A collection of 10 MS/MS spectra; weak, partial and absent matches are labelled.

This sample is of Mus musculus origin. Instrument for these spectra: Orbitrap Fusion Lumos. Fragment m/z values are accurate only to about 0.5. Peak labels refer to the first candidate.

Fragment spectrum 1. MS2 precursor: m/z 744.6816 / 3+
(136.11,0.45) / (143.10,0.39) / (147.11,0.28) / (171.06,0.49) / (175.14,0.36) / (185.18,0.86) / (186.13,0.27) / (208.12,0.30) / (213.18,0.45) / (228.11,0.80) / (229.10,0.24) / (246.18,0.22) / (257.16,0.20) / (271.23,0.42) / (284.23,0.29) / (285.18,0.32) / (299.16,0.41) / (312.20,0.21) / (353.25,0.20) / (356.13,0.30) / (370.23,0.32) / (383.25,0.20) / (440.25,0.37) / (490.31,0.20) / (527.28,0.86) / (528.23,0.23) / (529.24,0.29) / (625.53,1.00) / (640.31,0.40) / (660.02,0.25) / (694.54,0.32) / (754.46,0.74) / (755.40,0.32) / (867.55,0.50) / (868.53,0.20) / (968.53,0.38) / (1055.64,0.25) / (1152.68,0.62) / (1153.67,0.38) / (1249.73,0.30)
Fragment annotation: a(2) at 143.10, b(2) at 171.06, y(1) at 175.14, b(3) at 228.11, b(4) at 299.16, y(2) at 312.20, y(3) at 383.25, y(4) at 440.25, y(5) or b(6) at 527.28, y(12)++ at 625.53, y(6) at 640.31, y(13)-H3PO4++ at 660.02, y(7) at 754.46, y(7) isotope at 755.40, y(8) at 867.55, y(8) isotope at 868.53, y(9) at 968.53, y(10) at 1055.64, y(11) at 1152.68, y(11) isotope at 1153.67, y(12) at 1249.73
Candidate sequences:
1. LGGAVEDSSS[+79.9663]PPSTLNLSGAHR (prob. 80%)
2. LGGAVEDS[+79.9663]SSPPSTLNLSGAHR (prob. 15%)
3. LGGAVEDSS[+79.9663]SPPSTLNLSGAHR (prob. 5%)

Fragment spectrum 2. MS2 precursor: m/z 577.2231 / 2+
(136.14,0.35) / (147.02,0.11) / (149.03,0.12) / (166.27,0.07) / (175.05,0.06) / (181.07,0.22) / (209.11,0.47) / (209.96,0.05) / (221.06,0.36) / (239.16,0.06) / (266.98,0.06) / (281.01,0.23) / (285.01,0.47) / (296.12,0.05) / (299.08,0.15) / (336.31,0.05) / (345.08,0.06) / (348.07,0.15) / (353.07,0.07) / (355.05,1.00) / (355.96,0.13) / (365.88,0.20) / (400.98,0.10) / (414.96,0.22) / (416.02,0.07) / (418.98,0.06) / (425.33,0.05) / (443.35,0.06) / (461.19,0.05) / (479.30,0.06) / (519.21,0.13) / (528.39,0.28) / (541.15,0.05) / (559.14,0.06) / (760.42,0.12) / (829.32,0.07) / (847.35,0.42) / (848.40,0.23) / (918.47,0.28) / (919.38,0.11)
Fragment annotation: y(1) at 175.05, a(2) at 181.07, b(2) at 209.11, b(3) at 296.12, b(4) at 353.07, b(6)-H2O at 479.30, precursor-H3PO4++ at 528.39, y(7)-H3PO4 at 559.14, y(10)-H3PO4 at 760.42, y(11)-H3PO4 at 847.35, y(11)-H3PO4 isotope at 848.40, y(12)-H3PO4 at 918.47, y(12)-H3PO4 isotope at 919.38
Candidate sequences:
1. HASGSGGSGGGS[+79.9663]R (prob. 45%)
2. HASGS[+79.9663]GGSGGGSR (prob. 25%)
3. HASGSGGS[+79.9663]GGGSR (prob. 25%)

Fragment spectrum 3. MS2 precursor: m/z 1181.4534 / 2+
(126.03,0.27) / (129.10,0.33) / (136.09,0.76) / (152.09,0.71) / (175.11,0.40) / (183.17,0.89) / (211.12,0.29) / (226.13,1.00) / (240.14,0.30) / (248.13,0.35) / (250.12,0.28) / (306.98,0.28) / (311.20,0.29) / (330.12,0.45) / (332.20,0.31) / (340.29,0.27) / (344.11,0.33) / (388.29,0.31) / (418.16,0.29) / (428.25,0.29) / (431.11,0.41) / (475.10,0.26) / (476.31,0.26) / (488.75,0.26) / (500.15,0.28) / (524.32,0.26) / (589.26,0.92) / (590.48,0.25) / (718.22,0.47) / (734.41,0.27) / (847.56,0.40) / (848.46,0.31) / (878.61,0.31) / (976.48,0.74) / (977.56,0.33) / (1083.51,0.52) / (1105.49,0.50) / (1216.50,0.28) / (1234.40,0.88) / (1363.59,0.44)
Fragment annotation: b(2) at 129.10, Y immonium at 136.09, y(1) at 175.11, b(3) at 226.13, a(4) at 311.20, y(4) at 418.16, y(5) at 475.10, y(7) at 589.26, y(8) at 718.22, y(9) at 847.56, y(10) at 976.48, y(10) isotope at 977.56, y(11) at 1105.49, y(12)-H2O at 1216.50, y(12) at 1234.40, y(13) at 1363.59
Candidate sequences:
1. AGPLGGSS[+79.9663]YEEEEEEEGGGGGER (prob. 50%)
2. AGPLGGS[+79.9663]SYEEEEEEEGGGGGER (prob. 45%)

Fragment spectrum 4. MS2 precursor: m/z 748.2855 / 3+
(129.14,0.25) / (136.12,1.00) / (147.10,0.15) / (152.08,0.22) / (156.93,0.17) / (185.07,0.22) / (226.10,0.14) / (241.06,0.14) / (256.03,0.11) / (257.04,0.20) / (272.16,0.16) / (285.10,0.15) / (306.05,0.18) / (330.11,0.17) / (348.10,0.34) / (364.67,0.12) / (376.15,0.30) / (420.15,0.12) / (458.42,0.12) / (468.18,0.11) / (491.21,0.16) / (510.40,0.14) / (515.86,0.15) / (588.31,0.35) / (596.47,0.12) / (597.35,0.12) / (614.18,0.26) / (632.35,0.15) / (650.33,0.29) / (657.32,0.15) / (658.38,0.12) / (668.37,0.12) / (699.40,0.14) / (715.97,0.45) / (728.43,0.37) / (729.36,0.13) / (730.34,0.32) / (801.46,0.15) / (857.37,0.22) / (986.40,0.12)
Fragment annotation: a(2) at 257.04, b(2) at 285.10, y(8)-H3PO4++ at 364.67, y(4) at 376.15, b(7)++ at 458.42, y(5) at 491.21, b(8)++ at 515.86, y(6) at 588.31, b(5) or y(7)-H3PO4 at 657.32, precursor-H3PO4+++ at 715.97, y(8)-H3PO4 at 728.43, y(9)-H3PO4 at 857.37
Candidate sequences:
1. HFKDEEEDEEEAS[+79.9663]PDGSGR (prob. 99%)

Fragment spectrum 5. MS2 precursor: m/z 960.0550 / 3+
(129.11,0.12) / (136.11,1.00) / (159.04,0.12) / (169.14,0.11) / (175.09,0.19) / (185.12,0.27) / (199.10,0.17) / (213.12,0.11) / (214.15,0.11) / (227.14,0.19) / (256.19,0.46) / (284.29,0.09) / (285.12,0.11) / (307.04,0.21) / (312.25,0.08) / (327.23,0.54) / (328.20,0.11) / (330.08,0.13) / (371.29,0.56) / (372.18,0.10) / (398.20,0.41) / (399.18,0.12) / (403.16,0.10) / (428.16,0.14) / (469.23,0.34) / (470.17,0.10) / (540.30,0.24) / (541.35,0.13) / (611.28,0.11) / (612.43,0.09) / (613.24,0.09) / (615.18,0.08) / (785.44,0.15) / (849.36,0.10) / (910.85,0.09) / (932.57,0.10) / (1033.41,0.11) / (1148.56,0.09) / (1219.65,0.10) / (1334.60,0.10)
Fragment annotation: -
Candidate sequences: no peptide assigned

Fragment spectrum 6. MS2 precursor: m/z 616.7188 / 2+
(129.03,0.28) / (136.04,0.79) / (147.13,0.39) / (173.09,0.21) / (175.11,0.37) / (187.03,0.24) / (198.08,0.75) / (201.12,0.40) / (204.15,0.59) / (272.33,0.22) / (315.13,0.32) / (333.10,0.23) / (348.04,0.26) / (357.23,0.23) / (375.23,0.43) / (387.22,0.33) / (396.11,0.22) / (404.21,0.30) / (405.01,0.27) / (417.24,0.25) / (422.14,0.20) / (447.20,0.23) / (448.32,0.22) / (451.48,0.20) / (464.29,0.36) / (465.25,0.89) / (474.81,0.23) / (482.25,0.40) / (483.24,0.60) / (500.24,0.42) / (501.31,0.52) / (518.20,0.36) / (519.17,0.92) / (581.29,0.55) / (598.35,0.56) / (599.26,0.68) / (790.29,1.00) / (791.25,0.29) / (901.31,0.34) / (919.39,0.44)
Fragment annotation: -
Candidate sequences: unassigned

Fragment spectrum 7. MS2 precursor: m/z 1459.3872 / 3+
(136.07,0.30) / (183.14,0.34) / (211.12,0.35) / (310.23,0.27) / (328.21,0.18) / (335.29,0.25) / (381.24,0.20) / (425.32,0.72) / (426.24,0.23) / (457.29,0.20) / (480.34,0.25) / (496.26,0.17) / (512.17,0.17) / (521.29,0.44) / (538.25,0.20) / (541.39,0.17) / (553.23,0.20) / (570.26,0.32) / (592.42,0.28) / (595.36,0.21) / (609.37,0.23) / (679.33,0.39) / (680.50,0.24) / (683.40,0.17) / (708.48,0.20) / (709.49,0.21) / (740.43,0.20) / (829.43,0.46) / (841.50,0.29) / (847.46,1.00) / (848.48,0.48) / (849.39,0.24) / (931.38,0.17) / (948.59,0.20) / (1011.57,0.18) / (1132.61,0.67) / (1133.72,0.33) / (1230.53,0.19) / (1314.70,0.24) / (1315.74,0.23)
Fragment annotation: -
Candidate sequences: unidentified

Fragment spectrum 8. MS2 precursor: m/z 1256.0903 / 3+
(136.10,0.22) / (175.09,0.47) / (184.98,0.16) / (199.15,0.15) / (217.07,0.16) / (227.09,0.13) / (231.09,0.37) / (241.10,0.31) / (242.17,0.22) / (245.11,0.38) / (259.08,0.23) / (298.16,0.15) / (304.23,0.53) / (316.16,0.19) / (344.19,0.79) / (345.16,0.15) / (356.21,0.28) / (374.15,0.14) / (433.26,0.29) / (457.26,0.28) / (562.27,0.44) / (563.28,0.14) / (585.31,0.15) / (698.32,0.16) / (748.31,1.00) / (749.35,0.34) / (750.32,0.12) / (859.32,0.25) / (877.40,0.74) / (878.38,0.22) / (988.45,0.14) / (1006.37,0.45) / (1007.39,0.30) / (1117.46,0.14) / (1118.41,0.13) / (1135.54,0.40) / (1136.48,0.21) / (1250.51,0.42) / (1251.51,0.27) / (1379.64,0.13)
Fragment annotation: Y immonium at 136.10, y(1) at 175.09, y(3)++ at 217.07, b(2) at 231.09, y(2) at 304.23, a(3) at 316.16, b(3) at 344.19, y(3) at 433.26, b(4) at 457.26, y(4) at 562.27, y(4) isotope at 563.28, b(5) at 585.31, b(6) at 698.32, y(6) at 748.31, y(6) isotope at 749.35, y(7)-H2O at 859.32, y(7) at 877.40, y(7) isotope at 878.38, y(8)-H2O at 988.45, y(8) at 1006.37, y(8) isotope at 1007.39, y(9)-H2O at 1117.46, y(9) at 1135.54, y(9) isotope at 1136.48, y(10) at 1250.51, y(10) isotope at 1251.51, y(11) at 1379.64
Candidate sequences:
1. DDLLQLYS[+79.9663]DS[+79.9663]DDDDDEEDEEDEEEGEEEER (prob. 65%)
2. DDLLQLY[+79.9663]S[+79.9663]DSDDDDDEEDEEDEEEGEEEER (prob. 25%)
3. DDLLQLY[+79.9663]SDS[+79.9663]DDDDDEEDEEDEEEGEEEER (prob. 5%)

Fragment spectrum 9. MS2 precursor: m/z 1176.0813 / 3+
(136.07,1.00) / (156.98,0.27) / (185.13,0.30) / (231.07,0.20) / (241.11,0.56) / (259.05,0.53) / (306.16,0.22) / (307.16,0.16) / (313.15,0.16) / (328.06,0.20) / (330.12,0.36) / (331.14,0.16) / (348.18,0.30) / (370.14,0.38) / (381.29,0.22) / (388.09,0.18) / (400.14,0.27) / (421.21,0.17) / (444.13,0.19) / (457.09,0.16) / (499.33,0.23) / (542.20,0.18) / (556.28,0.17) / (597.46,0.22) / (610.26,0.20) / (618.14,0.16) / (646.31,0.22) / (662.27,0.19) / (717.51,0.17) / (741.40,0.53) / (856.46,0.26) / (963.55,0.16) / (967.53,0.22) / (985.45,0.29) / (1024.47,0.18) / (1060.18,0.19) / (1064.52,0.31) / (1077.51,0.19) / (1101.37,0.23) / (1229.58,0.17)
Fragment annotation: -
Candidate sequences: unassigned

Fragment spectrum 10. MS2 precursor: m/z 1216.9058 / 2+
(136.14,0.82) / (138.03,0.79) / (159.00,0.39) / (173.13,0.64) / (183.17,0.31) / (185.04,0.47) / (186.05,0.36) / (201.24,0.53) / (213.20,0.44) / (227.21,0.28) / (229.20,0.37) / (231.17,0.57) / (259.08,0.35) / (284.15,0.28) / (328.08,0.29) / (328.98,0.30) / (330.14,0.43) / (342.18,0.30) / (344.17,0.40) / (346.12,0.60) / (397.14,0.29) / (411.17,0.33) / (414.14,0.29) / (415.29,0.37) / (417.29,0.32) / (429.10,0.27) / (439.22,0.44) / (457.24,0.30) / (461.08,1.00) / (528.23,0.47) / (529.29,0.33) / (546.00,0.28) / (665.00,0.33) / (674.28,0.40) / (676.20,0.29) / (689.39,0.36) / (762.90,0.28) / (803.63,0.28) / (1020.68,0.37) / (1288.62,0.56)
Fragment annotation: -
Candidate sequences: no peptide assigned